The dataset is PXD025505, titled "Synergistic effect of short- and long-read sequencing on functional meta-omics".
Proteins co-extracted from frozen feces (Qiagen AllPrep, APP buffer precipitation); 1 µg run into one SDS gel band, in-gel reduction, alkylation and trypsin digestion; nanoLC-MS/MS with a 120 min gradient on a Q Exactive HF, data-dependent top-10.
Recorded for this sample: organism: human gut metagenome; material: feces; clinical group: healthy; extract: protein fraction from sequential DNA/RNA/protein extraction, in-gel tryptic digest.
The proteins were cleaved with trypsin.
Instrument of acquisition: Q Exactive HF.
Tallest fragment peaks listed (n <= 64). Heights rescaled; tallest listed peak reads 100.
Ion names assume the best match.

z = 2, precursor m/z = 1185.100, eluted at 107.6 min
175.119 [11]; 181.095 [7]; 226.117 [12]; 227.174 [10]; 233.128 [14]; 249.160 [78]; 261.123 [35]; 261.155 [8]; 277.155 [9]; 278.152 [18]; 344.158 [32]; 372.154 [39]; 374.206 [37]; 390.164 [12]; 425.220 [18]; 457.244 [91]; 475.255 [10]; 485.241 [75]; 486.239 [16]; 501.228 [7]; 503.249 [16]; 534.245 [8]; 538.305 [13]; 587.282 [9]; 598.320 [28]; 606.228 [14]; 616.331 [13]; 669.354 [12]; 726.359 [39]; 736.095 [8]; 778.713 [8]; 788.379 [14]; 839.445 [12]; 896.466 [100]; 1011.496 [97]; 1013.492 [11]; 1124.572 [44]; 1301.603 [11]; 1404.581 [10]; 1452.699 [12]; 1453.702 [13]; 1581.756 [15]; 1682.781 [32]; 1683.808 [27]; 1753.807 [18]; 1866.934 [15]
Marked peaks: y2 +MK 278.152, y3 +F 425.220, y4 +L 538.305, y5 +M 669.354, y6 +G 726.359, y7 +L 839.445, y8 +G 896.466, y9 +N[Deamidated] 1011.496, y10 +L 1124.572, y13 +NDV 1452.699, y14 +E 1581.756, y15 +T 1682.781, y16 +A 1753.807, y17 +L 1866.934, b3 +EPY 390.164, b4 +I 503.249, b5 +L 616.331, y2-NH3 261.123, b3-H2O 372.154, b4-H2O 485.241, b5-H2O 598.320, b9-H2O 1013.492, b16-NH3 1683.808, a4 475.255, internal IL 227.174, internal YI-CO 249.160, internal YI 277.155, internal PYI 374.206, y13 M+1 1453.702
Possible sequences:
#1 EPYILATENDVLN[Deamidated]GLGMLFMK | 99%
Modified residues: deamidation on N13; Elemental formula: C107H169N23O33S2; Bonds covered: 15 of 20; Precursor neutral mass: 2368.185 Da